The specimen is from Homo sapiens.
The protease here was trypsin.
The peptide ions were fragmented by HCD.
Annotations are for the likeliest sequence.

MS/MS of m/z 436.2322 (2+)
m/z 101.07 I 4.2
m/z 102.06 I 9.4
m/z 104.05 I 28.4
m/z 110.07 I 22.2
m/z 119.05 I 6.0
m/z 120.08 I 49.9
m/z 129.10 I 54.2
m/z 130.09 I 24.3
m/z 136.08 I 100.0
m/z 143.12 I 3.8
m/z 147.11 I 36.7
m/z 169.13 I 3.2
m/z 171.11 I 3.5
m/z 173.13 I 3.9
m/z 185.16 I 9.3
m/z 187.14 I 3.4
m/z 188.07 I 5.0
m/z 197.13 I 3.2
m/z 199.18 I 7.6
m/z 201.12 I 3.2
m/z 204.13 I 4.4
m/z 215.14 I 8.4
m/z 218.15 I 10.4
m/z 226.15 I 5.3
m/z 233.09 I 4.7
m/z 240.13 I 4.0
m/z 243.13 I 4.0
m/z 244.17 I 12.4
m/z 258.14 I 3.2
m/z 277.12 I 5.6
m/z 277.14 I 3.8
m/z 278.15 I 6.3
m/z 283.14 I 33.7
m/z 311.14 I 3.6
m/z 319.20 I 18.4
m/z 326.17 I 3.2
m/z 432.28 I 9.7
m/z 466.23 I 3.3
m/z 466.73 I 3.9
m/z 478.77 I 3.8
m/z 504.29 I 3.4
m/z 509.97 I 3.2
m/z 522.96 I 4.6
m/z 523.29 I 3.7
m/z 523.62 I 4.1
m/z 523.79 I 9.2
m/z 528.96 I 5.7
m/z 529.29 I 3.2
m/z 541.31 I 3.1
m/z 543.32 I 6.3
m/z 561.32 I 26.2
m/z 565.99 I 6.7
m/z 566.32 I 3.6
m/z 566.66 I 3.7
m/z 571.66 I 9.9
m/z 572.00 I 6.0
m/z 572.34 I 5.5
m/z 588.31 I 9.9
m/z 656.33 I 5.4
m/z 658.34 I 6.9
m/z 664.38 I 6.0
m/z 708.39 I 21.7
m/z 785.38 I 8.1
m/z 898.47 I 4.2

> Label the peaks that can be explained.
y1 +K at 147.11 | y2 +A at 218.15 | y3 +T at 319.20 | y4 +I at 432.28 | y5 +E at 561.32 | y6 +F at 708.39 | b2 +YF at 311.14 | y1-18 at 129.10 | y1-17 at 130.09 | y2-17 at 201.12 | y5-18 at 543.32 | a2 at 283.14 | int. IT-28 at 187.14 | int. IT-18 at 197.13 | int. IT at 215.14 | int. EI at 243.13 | int. FE at 277.12 | imm. E at 102.06 | imm. F at 120.08 | imm. Y at 136.08

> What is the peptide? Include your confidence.
  YFEITAK: 99%

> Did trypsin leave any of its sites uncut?
There are none.

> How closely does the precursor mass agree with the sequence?
The deviation from the calculated m/z of 436.2316 is +1.3 ppm.